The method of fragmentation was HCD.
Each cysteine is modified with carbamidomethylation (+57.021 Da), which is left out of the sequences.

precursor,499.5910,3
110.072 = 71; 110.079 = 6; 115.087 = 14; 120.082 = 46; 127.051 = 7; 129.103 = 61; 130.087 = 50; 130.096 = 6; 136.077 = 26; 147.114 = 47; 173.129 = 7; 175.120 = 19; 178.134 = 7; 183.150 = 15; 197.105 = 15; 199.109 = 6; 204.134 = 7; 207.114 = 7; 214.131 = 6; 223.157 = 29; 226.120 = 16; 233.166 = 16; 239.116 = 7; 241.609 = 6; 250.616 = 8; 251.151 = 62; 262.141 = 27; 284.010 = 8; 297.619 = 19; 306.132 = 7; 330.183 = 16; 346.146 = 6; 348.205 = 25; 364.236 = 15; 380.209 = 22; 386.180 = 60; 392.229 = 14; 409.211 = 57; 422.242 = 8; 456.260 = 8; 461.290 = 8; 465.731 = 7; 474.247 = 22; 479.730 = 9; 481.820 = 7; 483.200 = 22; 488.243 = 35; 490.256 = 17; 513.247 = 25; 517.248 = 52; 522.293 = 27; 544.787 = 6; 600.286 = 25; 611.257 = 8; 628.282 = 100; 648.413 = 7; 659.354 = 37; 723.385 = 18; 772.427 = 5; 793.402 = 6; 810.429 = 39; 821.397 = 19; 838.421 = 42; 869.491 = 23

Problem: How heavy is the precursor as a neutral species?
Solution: The m/z less the proton mass (1.00728), all multiplied by 3, is 1495.751 Da.

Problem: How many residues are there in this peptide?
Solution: A total of 13 residues.

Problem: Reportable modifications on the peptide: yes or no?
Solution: None to report.

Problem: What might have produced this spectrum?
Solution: GRGDNQPLHIFDK
Reliability: confident, 99%

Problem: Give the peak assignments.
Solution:
628.282  b6
110.072  imm. H
251.151  internal-LH
129.103  y1-18
386.180  b4
409.211  y3
130.087  y1-17
147.114  y1
120.082  imm. F
838.421  b8
810.429  a8
659.354  y5
488.243  b9^2
223.157  internal-LH-28
262.141  y2
522.293  y4
348.205  internal-PLH
600.286  a6
513.247  internal-HIFD
869.491  y7
483.200  b5-17
821.397  b8-17
723.385  internal-PLHIFD
226.120  internal-QP
330.183  y5^2
197.105  b2-17
364.236  internal-LHI
479.730  b9-17^2
461.290  internal-PLHI
611.257  b6-17
250.616  b5^2
306.132  b6-17^2
241.609  b5-18^2
544.787  b10^2
214.131  b2

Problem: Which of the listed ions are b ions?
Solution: b2, b4, b5, b6, b8, b9 and b10.

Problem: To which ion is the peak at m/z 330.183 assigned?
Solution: That peak, m/z 330.183, is y5^2: the last 5 residues (HIFDK), charge 2+.